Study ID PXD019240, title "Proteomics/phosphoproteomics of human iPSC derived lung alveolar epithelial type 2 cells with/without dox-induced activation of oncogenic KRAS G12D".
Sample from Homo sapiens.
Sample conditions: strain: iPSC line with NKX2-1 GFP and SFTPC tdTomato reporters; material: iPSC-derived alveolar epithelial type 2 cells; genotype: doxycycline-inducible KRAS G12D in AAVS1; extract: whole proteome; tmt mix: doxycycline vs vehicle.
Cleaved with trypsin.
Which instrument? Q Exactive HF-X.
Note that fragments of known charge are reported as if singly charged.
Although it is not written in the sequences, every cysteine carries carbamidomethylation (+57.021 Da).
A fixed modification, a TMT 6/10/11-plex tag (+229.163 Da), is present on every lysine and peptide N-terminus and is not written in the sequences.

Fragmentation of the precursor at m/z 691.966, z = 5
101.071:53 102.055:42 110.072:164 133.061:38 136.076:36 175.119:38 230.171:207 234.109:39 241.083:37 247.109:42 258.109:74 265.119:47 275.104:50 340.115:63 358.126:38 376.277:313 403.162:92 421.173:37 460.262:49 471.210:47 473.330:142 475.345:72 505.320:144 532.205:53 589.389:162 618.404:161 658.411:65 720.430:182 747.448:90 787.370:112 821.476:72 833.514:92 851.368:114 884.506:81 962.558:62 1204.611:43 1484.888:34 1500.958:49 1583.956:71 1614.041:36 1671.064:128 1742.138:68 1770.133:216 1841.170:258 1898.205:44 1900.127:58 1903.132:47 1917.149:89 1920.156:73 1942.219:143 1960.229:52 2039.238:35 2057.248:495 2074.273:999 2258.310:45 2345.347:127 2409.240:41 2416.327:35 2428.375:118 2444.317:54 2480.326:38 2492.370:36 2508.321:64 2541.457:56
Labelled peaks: {"376.28": "y1", "505.32": "y2", "618.40": "y3", "747.45": "y4", "884.51": "y5", "1484.89": "y9", "1583.96": "y10", "2258.31": "y14", "2345.35": "y15", "2492.37": "y16", "460.26": "b2", "851.37": "b5", "2428.38": "y16-CH4SO", "2541.46": "y17-CH4SO", "787.37": "b5-CH4SO", "2409.24": "b16-CH4SO", "2508.32": "b17-CH4SO", "102.06": "imm. E", "110.07": "imm. H", "230.17": "cleaved tag"}
Shortlist:
#1 TEM[Oxidation]EDLM[Oxidation]SSKDDVGKSVHELEK: very strong, 99%
Modifications: oxidation on M3 and oxidation on M7
Elemental formula: C135[13C]16H251N31[15N]4O51S2
Intensity explained: 31%
Bonds covered: 12 of 21
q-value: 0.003
Source protein: Myosin-9 (MYH9, P35579)
Organism: Homo sapiens
Observed mass: 3454.794 Da